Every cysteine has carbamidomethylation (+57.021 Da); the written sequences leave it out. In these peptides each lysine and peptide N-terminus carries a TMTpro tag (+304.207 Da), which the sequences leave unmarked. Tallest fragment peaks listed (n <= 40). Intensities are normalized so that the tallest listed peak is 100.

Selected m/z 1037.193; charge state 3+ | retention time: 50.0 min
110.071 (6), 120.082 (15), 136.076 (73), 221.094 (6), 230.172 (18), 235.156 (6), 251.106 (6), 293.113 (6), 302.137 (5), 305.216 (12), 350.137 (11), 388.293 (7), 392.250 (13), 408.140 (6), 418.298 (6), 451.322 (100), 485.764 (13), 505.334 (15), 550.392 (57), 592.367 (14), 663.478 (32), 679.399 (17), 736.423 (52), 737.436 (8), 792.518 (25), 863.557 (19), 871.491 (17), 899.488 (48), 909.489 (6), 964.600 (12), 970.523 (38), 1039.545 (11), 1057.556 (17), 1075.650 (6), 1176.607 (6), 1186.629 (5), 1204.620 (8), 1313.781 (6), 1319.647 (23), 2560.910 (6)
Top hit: SLSSGYASFDYEDAGYQTAELVK
P(correct): 0.99
Formula: C127[13C]14H211N27[15N]4O47 | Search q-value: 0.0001 | Source protein: Translation factor Guf1, mitochondrial (Guf1, Q8C3X4) | Residues: 513-535 | Neutral mass: 3108.557 Da
Peak annotations:
451.322: y1
550.392: y2
663.478: y3
792.518: y4
863.557: y5
964.600: y6
392.250: b1
505.334: b2
592.367: b3
679.399: b4
736.423: b5
899.488: b6
970.523: b7
1057.556: b8
1204.620: b9
1319.647: b10
1075.650: y7-NH3
1039.545: b8-H2O
1186.629: b9-H2O
871.491: a6
221.094: int. GY
293.113: int. YE
302.137: int. TAE
350.137: int. SFD
408.140: int. DYE
120.082: immonium F
136.076: immonium Y
305.216: tag ion

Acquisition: Organism of origin: Mus musculus. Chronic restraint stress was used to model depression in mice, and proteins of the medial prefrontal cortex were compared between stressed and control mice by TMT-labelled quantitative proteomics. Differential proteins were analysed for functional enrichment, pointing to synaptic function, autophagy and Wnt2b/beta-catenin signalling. Experimental condition: material: medial prefrontal cortex. The proteins had been digested by trypsin. Measurements were performed with Orbitrap Fusion Lumos as the instrument.